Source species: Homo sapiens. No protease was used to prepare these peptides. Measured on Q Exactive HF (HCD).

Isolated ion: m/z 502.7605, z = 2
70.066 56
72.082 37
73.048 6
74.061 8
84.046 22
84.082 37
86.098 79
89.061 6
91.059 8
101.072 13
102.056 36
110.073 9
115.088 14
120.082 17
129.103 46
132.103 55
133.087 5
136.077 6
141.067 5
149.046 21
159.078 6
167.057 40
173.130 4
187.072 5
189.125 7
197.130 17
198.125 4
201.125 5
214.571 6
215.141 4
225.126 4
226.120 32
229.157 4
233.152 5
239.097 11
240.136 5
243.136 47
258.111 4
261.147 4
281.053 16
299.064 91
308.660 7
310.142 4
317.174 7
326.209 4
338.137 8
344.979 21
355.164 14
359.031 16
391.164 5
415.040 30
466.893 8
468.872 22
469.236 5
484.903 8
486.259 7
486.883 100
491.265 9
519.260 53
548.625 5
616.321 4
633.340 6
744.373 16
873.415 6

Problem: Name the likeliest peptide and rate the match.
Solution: KEGGFPQEL
Est. probability: 0.99

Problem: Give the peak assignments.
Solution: 132.103 = y1+; 261.147 = y2+; 486.259 = y4+; 519.260 = b5+; 308.660 = b6++; 744.373 = b7+; 873.415 = b8+; 243.136 = y2-H2O+; 469.236 = y4-NH3+; 240.136 = b2-H2O+; 355.164 = b4-NH3+; 491.265 = a5+; 391.164 = internal EGGF; 70.066 = imm(P); 84.046 = imm(E-H2O); 84.082 = imm(K-NH3); 86.098 = imm(L/I); 101.072 = imm(Q); 102.056 = imm(E); 120.082 = imm(F)